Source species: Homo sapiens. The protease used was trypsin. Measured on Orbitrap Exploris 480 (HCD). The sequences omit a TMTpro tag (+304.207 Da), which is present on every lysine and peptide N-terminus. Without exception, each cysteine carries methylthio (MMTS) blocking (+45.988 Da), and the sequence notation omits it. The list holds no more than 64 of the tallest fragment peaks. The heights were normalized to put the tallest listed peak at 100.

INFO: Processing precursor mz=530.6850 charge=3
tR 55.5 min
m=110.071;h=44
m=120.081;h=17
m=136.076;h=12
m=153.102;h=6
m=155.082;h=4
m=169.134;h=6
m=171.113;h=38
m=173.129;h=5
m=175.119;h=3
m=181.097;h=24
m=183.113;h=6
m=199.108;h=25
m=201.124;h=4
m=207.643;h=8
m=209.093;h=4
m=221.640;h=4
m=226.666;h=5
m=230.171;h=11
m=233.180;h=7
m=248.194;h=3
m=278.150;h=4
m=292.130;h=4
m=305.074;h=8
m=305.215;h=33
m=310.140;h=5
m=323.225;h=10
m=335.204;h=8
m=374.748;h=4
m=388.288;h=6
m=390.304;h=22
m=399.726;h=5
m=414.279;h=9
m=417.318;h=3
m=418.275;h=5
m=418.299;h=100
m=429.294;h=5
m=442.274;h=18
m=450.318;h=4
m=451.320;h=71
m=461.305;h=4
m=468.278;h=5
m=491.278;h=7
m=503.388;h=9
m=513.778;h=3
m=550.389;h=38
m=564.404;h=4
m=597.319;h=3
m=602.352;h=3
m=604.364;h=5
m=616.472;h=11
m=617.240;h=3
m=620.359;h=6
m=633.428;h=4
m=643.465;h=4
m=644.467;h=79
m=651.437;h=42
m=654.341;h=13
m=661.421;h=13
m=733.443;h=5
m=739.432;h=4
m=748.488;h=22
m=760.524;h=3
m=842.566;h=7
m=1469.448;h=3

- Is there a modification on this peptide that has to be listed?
  None.

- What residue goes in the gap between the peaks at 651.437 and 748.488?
  The peaks are 97.051 apart, matching proline (P) with residue mass 97.053.

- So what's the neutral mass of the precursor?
  Using (m/z − 1.00728) × 3, the mass is 1589.033 Da.

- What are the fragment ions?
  [(451.320, "y1"), (550.389, "y2"), (651.437, "y3"), (748.488, "y4"), (374.748, "y4++"), (418.299, "b1"), (644.467, "b3"), (842.566, "b5"), (633.428, "y3-H2O"), (390.304, "a1"), (503.388, "a2"), (616.472, "a3"), (171.113, "int(PT-CO)"), (173.129, "int(TV-CO)"), (181.097, "int(PT-H2O)"), (183.113, "int(TV-H2O)"), (199.108, "int(PT)"), (201.124, "int(TV)"), (305.215, "cleaved tag")]

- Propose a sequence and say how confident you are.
    LLLPTPTVK, 0.99

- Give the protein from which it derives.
  Cell division cycle and apoptosis regulator protein 1 (CCAR1, Q8IX12), residues 1004 to 1012.